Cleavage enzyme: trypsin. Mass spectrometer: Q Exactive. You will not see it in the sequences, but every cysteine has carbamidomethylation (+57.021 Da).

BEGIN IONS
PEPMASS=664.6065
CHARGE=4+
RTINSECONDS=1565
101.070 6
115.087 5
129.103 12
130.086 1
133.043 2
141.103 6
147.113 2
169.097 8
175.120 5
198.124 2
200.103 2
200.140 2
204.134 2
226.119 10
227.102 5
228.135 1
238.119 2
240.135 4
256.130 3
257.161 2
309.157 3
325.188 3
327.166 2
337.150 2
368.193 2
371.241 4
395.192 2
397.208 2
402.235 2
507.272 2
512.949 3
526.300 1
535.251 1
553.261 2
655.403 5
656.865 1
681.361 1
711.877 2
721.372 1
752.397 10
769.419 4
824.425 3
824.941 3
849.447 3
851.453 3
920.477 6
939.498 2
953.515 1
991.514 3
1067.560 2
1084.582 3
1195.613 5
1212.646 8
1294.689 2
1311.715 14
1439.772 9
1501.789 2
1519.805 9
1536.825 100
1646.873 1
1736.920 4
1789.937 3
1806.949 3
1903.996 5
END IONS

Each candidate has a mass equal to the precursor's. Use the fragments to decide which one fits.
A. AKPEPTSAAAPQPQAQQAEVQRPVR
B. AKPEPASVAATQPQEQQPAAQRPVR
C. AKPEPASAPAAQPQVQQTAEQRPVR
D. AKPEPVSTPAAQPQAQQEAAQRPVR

C
Matches among the b and y ions: 4 for A, 6 for B, 17 for C and 4 for D.

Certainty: 0.99
Assigned peaks:
101.070  immonium Q
141.103  PA-CO internal
169.097  PA internal
175.120  y1
198.124  QP-CO internal
200.103  AQ internal
200.140  b2
226.119  QP internal
227.102  PE internal
228.135  QV internal
238.119  PAS-H2O internal
240.135  APA internal
256.130  PAS internal
257.161  y2-NH3
325.188  PQV internal
327.166  PASA internal
368.193  b8-NH3++
371.241  y3
395.192  PEPA internal
512.949  y13+++
553.261  PEPASA internal
655.403  y5
681.361  b7
711.877  y12-NH3++
752.397  b8
824.425  y14-NH3++
849.447  b9
920.477  b10
939.498  y8-NH3
991.514  b11
1067.560  y9-NH3
1084.582  y9
1195.613  y10-NH3
1212.646  y10
1294.689  y11-NH3
1311.715  y11
1439.772  y12
1519.805  y13-NH3
1536.825  y13
1646.873  y14-H2O
1789.937  y16-NH3
1806.949  y16
1903.996  y17